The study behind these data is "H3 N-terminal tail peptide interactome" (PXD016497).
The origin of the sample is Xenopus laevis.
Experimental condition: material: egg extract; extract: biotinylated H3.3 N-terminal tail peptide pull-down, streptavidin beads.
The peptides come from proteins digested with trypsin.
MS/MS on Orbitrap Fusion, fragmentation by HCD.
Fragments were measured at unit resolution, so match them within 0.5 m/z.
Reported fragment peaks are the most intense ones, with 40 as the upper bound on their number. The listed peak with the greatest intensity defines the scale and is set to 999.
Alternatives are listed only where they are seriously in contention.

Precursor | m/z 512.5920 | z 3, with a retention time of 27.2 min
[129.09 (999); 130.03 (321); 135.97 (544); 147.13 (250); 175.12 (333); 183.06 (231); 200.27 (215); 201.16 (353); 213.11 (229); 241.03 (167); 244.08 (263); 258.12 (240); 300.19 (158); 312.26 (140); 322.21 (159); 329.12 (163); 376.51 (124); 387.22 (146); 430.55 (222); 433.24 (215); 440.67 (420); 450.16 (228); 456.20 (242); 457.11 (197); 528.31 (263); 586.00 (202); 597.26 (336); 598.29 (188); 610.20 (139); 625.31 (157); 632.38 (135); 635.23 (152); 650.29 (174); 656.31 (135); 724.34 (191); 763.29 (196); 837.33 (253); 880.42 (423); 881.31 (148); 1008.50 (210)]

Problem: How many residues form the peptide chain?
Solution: Its length is 13 residues.

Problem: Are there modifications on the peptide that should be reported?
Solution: No, nothing to report.

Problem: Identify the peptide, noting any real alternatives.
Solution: KTTVGKHQQYDCK
Match probability: 0.99

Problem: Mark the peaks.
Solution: y(1)-H2O (129.09); Imm-Y (135.97); y(1) (147.13); y(3) 2+ (183.06); b(2)-NH3 (213.11); b(5) 2+ (244.08); b(8) 2+ (440.67); y(4) (528.31); y(5) (656.31); b(8) (880.42); b(8) 13C (881.31); b(9) (1008.50)

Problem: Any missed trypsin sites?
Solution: 2 (after K1 and K6).

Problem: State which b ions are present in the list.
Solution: b5, b8 and b9.

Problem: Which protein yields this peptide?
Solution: Active breakpoint cluster region-related protein (abr, Q8AVG0), residues 337 to 349; number of other genes with the same peptide: 3.